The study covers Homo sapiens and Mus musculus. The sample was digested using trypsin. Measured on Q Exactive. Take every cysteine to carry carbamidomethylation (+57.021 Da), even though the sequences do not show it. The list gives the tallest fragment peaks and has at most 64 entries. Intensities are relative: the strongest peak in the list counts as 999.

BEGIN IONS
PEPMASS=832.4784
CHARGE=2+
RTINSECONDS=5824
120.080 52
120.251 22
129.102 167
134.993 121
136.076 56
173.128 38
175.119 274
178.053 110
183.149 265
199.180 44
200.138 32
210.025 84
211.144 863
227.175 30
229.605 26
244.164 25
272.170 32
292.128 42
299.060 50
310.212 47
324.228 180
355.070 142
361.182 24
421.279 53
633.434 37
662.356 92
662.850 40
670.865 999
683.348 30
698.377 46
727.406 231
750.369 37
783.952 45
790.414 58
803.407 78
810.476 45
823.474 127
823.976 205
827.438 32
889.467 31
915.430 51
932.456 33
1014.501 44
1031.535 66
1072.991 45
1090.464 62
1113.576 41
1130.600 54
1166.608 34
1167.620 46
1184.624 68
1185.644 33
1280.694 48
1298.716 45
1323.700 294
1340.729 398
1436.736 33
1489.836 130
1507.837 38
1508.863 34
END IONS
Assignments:
y1+: 175.119
a2+: 183.149
internal LI-CO: 199.180
b2+: 211.144
internal LI: 227.175
internal PIV: 310.212
b3+: 324.228
y3+: 361.182
b4+: 421.279
b6+: 633.434
y12-NH3++: 662.356
y12++: 670.865
y13++: 727.406
y14++: 783.952
y7+: 803.407
prec-H2O++: 823.474
prec-NH3++: 823.976
y8-NH3+: 915.430
y8+: 932.456
y9-NH3+: 1014.501
y9+: 1031.535
y10-NH3+: 1113.576
y10+: 1130.600
y12-NH3+: 1323.700
y12+: 1340.729
b14+: 1489.836
Best match: PLIPIVVEQTGRGER (0.99)
Calculated mass: 1662.9417 Da | Precursor error: +0.3 ppm | Explained intensity: 72% | Bonds covered: 10 of 14 | Measured neutral mass: 1662.942 Da | Order not fixed by the main ion series: Q9-R12, G13-E14